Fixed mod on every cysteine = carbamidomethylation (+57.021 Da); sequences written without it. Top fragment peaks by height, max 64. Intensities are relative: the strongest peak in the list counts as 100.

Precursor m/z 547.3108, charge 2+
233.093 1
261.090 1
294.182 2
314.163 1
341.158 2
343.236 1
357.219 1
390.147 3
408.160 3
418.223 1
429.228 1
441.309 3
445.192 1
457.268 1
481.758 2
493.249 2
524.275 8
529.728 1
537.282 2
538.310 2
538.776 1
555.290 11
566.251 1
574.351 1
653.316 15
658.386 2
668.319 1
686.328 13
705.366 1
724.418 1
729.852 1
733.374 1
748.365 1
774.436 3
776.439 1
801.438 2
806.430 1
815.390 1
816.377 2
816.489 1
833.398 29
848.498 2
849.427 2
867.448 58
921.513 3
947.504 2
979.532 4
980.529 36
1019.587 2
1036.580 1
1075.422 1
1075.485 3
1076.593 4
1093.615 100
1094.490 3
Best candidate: ILK[+86.0368]ETEFK
Certainty: 90%
Mods: hydroxyisobutyrylation on K3; Chemical formula: C51H84N10O16; Theoretical neutral mass: 1092.6067 Da; Error: +0.3 ppm; Cleavages seen: 6 of 7; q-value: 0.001; Source protein: Epidermal growth factor receptor (Egfr, Q01279); Position in protein: 708-715; Species: Mus musculus; Neutral mass: 1092.607 Da; Order not fixed by the main ion series: T5-E6
Ions assigned:
* 1093.615 = p+
* 867.448 = y6+
* 980.529 = y7+
* 653.316 = y5+
* 524.275 = y4+
* 441.309 = b3+
* 294.182 = y2+
* 947.504 = b7+
* 538.310 = p-H2O++
* 457.268 = internal LK[+86.0368]E

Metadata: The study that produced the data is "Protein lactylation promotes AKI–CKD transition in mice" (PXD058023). The sample was taken from Mus musculus. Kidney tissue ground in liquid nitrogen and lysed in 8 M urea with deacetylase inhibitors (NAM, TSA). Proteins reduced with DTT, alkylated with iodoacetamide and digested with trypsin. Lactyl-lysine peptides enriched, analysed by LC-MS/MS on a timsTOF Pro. Recorded for this sample: material: kidney. The digest was prepared with trypsin. The instrument was timsTOF Pro. The software merged each recognised isotope cluster into one peak at charge 1.